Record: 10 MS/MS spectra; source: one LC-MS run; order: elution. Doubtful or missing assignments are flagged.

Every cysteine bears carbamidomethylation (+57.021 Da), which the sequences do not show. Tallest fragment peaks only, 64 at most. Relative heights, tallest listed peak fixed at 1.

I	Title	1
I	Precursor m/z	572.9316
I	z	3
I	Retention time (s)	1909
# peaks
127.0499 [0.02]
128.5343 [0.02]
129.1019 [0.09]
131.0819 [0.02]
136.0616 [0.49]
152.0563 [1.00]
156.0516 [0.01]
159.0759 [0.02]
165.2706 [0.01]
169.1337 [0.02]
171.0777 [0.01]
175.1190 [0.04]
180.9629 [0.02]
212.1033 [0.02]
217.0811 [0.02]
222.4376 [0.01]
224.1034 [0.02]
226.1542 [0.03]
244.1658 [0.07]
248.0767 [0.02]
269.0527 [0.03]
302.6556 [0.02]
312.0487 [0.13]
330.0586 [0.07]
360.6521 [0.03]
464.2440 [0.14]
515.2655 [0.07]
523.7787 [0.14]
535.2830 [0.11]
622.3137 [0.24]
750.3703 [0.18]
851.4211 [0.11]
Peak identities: 175.1190 is y1 | 464.2440 is y4 | 535.2830 is y5 | 622.3137 is y6 | 750.3703 is y8 | 851.4211 is y9 | 269.0527 is b2 | 302.6556 is y6-H2O 2+ | 171.0777 is b2-H3PO4
Call: TS(ph)PTVATQTGASATSTR [likely, 80%]; or T(ph)SPTVATQTGASATSTR [long shot, 5%]

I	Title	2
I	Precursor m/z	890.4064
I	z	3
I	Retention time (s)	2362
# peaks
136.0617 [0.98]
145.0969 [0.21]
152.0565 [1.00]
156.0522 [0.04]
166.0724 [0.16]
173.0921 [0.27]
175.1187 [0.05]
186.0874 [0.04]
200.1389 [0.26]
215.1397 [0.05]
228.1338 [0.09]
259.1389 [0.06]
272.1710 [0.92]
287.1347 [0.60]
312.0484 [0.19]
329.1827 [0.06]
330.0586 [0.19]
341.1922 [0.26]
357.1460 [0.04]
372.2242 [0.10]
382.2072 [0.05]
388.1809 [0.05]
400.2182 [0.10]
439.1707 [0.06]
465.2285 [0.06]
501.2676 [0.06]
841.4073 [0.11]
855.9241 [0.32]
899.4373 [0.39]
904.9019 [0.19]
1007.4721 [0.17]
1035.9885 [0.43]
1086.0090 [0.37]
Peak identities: 175.1187 is y1 | 272.1710 is y2 | 439.1707 is y3 | 173.0921 is b2 | 287.1347 is b3 | 400.2182 is b4 | 501.2676 is b5 | 341.1922 is y3-H3PO4 | 855.9241 is y16-H3PO4 2+ | 899.4373 is y17-H3PO4 2+ | 1007.4721 is y19-H3PO4 2+ | 1035.9885 is y20-H3PO4 2+ | 382.2072 is b4-H2O | 145.0969 is a2 | 259.1389 is a3 | 372.2242 is a4 | 186.0874 is AN internal | 200.1389 is NL-CO internal | 215.1397 is LT internal | 228.1338 is NL internal | 329.1827 is NLT internal
Call: TANLTGTDSPETDASASLQQNKS(ph)PR [very likely, 90%]

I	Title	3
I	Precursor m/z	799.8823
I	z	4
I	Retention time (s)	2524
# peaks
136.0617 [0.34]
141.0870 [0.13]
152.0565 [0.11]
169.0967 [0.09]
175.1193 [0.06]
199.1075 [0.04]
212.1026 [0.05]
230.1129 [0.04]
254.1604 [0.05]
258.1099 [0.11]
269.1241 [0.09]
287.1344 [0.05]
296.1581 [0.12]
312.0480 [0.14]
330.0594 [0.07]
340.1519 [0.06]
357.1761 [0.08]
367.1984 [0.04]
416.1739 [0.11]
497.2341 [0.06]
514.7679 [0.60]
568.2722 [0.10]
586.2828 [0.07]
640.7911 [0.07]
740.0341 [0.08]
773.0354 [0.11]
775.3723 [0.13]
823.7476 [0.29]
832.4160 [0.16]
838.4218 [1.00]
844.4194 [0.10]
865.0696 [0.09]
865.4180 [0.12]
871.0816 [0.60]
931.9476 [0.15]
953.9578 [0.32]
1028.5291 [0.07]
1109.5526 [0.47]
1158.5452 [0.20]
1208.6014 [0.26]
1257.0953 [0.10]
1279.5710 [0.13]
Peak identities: 175.1193 is y1 | 775.3723 is y7 | 1028.5291 is y9 | 514.7679 is y9 2+ | 1158.5452 is y21 2+ | 871.0816 is y24 3+ | 287.1344 is b3 | 416.1739 is b4 | 586.2828 is b6 | 953.9578 is y18-H3PO4 2+ | 1109.5526 is y21-H3PO4 2+ | 1208.6014 is y23-H3PO4 2+ | 269.1241 is b3-H2O | 497.2341 is b5-H2O | 568.2722 is b6-H2O | 169.0967 is AP internal | 199.1075 is PT internal | 212.1026 is TQ-H2O internal | 230.1129 is TQ internal | 254.1604 is PR internal | 258.1099 is QE internal | 296.1581 is PPT internal | 357.1761 is QEV internal | 367.1984 is APPT internal
Call: GTQEVAPPTPLTPTSHTANTS(ph)PRPVSGMER [likely, 65%]; or GTQEVAPPTPLTPTS(ph)HTANTSPRPVSGMER [long shot, 10%]; or GTQEVAPPTPLTPT(ph)SHTANTSPRPVSGMER [long shot, 5%]

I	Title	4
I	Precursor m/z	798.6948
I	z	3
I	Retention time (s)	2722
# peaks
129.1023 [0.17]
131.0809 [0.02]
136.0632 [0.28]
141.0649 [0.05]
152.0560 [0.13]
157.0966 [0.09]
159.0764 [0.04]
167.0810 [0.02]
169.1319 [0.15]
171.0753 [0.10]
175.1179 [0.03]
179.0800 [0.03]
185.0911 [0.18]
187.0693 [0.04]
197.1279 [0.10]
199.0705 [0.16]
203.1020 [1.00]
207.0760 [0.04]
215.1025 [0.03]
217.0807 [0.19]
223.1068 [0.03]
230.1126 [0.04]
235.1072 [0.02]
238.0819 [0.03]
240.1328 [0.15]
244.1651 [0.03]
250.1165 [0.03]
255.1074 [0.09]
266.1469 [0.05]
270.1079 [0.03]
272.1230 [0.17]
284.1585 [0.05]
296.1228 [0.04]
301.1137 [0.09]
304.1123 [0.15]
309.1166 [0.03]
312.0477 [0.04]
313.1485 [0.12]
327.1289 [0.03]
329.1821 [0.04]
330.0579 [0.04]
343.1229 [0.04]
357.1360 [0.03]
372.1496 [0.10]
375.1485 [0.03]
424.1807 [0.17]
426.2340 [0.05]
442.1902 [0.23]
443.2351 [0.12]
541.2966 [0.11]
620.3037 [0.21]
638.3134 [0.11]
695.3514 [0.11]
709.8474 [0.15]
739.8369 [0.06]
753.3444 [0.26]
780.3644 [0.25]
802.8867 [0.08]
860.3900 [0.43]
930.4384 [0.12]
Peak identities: 203.1020 is y2 | 157.0966 is b2 | 272.1230 is b3 | 753.3444 is b15 2+ | 802.8867 is b16 2+ | 860.3900 is b17 2+ | 185.0911 is y2-H2O | 442.1902 is b5-H3PO4 | 638.3134 is b7-H3PO4 | 129.1023 is a2 | 230.1126 is SAA internal | 266.1469 is PVS-H2O internal | 284.1585 is PVS internal | 301.1137 is DAN internal | 304.1123 is SES internal | 329.1821 is VSAA internal | 372.1496 is DANA internal | 375.1485 is ASES internal | 426.2340 is PVSAA internal | 541.2966 is PVSEK internal
Call: VGDST(ph)PVSEKPVSAAVDANASESP [toss-up, 45%]; or VGDS(ph)TPVSEKPVSAAVDANASESP [long shot, 25%]; or VGDSTPVSEKPVS(ph)AAVDANASESP [long shot, 10%]; or VGDSTPVS(ph)EKPVSAAVDANASESP [long shot, 5%]

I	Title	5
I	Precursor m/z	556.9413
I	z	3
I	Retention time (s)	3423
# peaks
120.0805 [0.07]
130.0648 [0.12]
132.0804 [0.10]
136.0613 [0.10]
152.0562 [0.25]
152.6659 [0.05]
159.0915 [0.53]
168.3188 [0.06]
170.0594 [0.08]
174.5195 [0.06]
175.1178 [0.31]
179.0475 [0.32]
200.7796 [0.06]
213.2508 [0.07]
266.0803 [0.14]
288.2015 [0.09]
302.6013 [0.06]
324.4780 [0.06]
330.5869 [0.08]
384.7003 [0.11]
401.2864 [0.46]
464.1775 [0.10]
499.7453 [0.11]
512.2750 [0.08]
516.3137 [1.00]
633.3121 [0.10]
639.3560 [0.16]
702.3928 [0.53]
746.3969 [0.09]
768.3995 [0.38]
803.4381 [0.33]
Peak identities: 175.1178 is y1 | 288.2015 is y2 | 401.2864 is y3 | 516.3137 is y4 | 702.3928 is y5 | 803.4381 is y6 | 639.3560 is b6-H3PO4 | 768.3995 is b7-H3PO4 | 384.7003 is b7-H3PO4 2+ | 159.0915 is immonium W
Call: TQRLS(ph)AETWDLLR [toss-up, 50%]; or T(ph)QRLSAETWDLLR [toss-up, 45%]

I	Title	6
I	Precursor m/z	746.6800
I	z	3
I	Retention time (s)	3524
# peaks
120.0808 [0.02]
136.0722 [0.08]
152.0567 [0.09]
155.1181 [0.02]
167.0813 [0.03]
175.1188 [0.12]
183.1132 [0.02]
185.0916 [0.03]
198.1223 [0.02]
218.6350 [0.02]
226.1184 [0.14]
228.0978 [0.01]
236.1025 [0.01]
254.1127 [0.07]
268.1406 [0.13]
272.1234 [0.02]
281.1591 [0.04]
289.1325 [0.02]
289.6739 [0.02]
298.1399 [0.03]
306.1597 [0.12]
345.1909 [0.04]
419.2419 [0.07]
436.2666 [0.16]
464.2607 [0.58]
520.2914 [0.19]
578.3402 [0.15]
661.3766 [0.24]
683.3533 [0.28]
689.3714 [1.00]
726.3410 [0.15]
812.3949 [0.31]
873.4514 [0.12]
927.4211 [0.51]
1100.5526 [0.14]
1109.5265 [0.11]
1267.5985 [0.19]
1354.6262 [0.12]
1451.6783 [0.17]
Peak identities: 175.1188 is y1 | 306.1597 is y2 | 419.2419 is y3 | 520.2914 is y4 | 683.3533 is y5 | 812.3949 is y6 | 927.4211 is y7 | 268.1406 is b2 | 464.2607 is b4 | 281.1591 is b5 2+ | 689.3714 is b6 | 345.1909 is b6 2+ | 873.4514 is b8 | 289.1325 is y2-NH3 | 1109.5265 is y9-H3PO4 | 1267.5985 is y11-H3PO4 | 1354.6262 is y12-H3PO4 | 1451.6783 is y13-H3PO4 | 726.3410 is y13-H3PO4 2+ | 1100.5526 is b11-H3PO4 | 436.2666 is a4 | 661.3766 is a6 | 167.0813 is PS-H2O internal | 185.0916 is PS internal | 198.1223 is PQ-CO internal | 226.1184 is PQ internal | 254.1127 is PSS-H2O internal | 272.1234 is PSS internal
Call: (pyro)-QRPVPQPSSAS(ph)LDEYTLMR [likely, 65%]; or (pyro)-QRPVPQPSS(ph)ASLDEYTLMR [long shot, 30%]

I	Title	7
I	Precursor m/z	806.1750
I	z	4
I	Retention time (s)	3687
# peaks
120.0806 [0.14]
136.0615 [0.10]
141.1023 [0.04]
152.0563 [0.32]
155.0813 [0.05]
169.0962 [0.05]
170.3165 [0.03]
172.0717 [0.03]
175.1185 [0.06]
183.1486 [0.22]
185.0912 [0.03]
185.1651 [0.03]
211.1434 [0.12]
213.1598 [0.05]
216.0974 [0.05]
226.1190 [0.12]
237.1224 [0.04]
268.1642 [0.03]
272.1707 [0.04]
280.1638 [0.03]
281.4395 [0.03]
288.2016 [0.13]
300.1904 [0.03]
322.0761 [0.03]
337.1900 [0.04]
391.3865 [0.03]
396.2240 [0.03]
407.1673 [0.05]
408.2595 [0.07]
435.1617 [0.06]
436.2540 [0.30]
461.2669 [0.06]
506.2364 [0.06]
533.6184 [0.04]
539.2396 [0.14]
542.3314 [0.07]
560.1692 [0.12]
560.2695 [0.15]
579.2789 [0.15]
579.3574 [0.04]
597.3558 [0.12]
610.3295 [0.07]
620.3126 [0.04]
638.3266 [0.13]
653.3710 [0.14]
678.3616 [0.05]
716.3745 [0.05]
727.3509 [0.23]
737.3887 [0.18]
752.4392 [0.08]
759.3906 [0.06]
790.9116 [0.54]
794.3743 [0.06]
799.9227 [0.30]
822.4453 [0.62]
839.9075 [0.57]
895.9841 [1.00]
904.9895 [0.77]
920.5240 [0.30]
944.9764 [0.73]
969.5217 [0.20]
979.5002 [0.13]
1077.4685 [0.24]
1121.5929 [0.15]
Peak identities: 175.1185 is y1 | 288.2016 is y2 | 822.4453 is y7 | 727.3509 is y13 2+ | 839.9075 is y16 2+ | 560.2695 is y16 3+ | 944.9764 is y18 2+ | 213.1598 is b2 | 300.1904 is b3 | 597.3558 is b6 | 1121.5929 is b14 | 610.3295 is y5-H2O | 678.3616 is y13-H3PO4 2+ | 790.9116 is y16-H3PO4 2+ | 895.9841 is y18-H3PO4 2+ | 579.3574 is b6-H2O | 185.1651 is a2 | 141.1023 is AP-CO internal | 155.0813 is PG internal | 169.0962 is AP internal | 183.1486 is LP-CO internal | 185.0912 is SP internal | 211.1434 is LP internal | 226.1190 is PGA internal | 268.1642 is LPG internal | 436.2540 is PLPGA internal
Call: VLSPSLPGAGGAGGLVPLPGAPGGRPS(ph)PPNPELR [very likely, 90%]

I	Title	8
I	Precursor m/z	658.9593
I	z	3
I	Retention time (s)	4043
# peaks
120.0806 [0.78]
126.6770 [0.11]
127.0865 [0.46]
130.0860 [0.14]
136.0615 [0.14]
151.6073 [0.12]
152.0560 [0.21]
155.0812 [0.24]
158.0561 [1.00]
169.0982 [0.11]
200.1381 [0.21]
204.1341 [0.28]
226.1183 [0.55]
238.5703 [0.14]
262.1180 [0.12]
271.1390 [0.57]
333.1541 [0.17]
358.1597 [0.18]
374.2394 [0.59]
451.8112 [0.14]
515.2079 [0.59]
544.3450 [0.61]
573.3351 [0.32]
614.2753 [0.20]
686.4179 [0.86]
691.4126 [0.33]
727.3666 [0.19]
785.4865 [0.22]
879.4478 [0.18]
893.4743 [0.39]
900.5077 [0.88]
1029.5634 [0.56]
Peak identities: 374.2394 is y3 | 544.3450 is y5 | 691.4126 is y6 | 893.4743 is y8 | 155.0812 is b2 | 226.1183 is b3 | 130.0860 is y1-NH3 | 127.0865 is a2 | 333.1541 is AFN internal | 120.0806 is immonium F
Call: GPAFNMAS(ph)PESDFGINLK [very likely, 90%]

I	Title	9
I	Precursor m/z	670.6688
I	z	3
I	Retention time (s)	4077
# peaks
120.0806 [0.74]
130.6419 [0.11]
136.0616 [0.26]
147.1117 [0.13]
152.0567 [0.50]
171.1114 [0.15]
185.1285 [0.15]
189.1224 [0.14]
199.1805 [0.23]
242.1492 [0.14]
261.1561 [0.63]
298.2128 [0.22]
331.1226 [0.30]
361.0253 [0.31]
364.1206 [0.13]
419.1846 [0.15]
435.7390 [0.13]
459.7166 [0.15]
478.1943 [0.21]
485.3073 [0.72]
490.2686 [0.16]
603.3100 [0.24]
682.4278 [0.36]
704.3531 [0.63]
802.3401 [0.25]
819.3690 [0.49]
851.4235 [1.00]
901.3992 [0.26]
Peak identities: 147.1117 is y1 | 261.1561 is y2 | 603.3100 is y5 | 704.3531 is y6 | 851.4235 is y7 | 819.3690 is b8 | 802.3401 is b8-NH3 | 901.3992 is b9-NH3 | 171.1114 is GL internal | 242.1492 is VAA internal | 331.1226 is TND internal | 478.1943 is FTND internal | 120.0806 is immonium F
Call: ANNSDFGLVAAVFTNDINK [very likely, 90%]

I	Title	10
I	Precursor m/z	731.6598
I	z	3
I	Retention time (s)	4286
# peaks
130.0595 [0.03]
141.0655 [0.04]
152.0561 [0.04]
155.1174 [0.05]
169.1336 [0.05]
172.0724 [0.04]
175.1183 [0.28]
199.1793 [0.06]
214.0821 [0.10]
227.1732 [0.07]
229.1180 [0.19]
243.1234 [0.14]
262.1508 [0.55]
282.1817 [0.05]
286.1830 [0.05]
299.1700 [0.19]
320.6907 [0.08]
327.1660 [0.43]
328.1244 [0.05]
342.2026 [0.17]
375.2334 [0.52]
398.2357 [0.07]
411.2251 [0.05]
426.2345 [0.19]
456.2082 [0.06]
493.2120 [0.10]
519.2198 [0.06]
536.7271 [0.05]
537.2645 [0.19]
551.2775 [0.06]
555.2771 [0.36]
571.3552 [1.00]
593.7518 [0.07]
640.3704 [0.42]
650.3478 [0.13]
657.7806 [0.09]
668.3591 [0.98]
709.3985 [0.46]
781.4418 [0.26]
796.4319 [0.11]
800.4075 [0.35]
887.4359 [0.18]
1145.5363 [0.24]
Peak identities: 175.1183 is y1 | 262.1508 is y2 | 375.2334 is y3 | 571.3552 is y5 | 286.1830 is y5 2+ | 493.2120 is y8 2+ | 536.7271 is y9 2+ | 593.7518 is y11 2+ | 657.7806 is y13 2+ | 640.3704 is y6-H3PO4 | 320.6907 is y6-H3PO4 2+ | 800.4075 is y7-H3PO4 | 887.4359 is y8-H3PO4 | 1145.5363 is y12-H3PO4 | 214.0821 is b3-H3PO4 | 327.1660 is b4-H3PO4 | 426.2345 is b5-H3PO4 | 555.2771 is b6-H3PO4 | 668.3591 is b7-H3PO4 | 781.4418 is b8-H3PO4 | 172.0724 is GGG internal | 199.1793 is LI-CO internal | 227.1732 is LI internal | 229.1180 is VE internal | 299.1700 is IAGG internal | 342.2026 is IVE internal
Call: SGS(ph)IVELIAGGGSSCS(ph)PVLSR [toss-up, 60%]; or S(ph)GSIVELIAGGGSSCS(ph)PVLSR [toss-up, 40%]

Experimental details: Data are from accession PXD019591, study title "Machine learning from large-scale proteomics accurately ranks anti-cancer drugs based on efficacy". Sample source (organism): Homo sapiens. Proteomic and phosphoproteomic profiling of a panel of AML, esophageal and hepatocellular carcinoma cell lines, each grown in three independent cultures, to train a machine learning model that ranks anti-cancer drugs by efficacy. Runs are basal profiles without drug treatment. Conditions of this sample: material: cancer cell line. Protease: trypsin. MS instrument: Q Exactive Plus.